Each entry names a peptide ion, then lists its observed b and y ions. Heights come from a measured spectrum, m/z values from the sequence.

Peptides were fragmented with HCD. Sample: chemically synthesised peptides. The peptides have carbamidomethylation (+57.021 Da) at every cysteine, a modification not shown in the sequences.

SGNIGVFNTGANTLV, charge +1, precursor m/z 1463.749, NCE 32
259.104	100 "b3"
528.278	94 "b6"
429.209	69 "b5"
372.188	50 "b4"
675.346	46 "b7"
675.367	46 "y7"
789.389	32 "b8"

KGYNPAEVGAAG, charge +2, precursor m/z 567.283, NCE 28
987.489	100 "b10"
458.730	81 "b9 2+"
916.452	70 "b9"
147.076	51 "y2"
494.248	44 "b10 2+"
760.362	33 "b7"
859.431	25 "b8"
430.219	17 "b8 2+"
380.685	9 "b7 2+"
529.767	9 "b11 2+"
275.135	7 "y4"
463.230	6 "b4"
218.114	6 "y3"
374.203	6 "y5"
631.320	6 "b6"
671.336	4 "y8"
316.164	3 "b6 2+"
503.246	1 "y6"
349.187	1 "b3"
560.283	1 "b5"
186.124	1 "b2"

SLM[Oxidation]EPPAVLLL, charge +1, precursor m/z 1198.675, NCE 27
722.481	100 "y7"
841.412	61 "b8"
954.496	41 "b9"
1067.581	24 "b10"
742.344	21 "b7"
574.254	6 "b5"
477.201	5 "b4"
851.524	4 "y8"
625.428	3 "y6"
348.159	2 "b3"
998.559	2 "y9"
671.307	2 "b6"
201.123	1 "b2"

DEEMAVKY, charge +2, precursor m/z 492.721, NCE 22
740.365	100 "y6"
245.077	87 "b2"
310.176	69 "y2"
611.322	58 "y5"
374.119	49 "b3"
182.081	46 "y1"
480.282	44 "y4"
576.197	38 "b5"
675.265	32 "b6"
409.245	20 "y3"
505.160	11 "b4"
803.360	8 "b7"
370.686	3 "y6 2+"
402.184	2 "b7 2+"
435.207	2 "y7 2+"
306.165	1 "y5 2+"
869.407	1 "y7"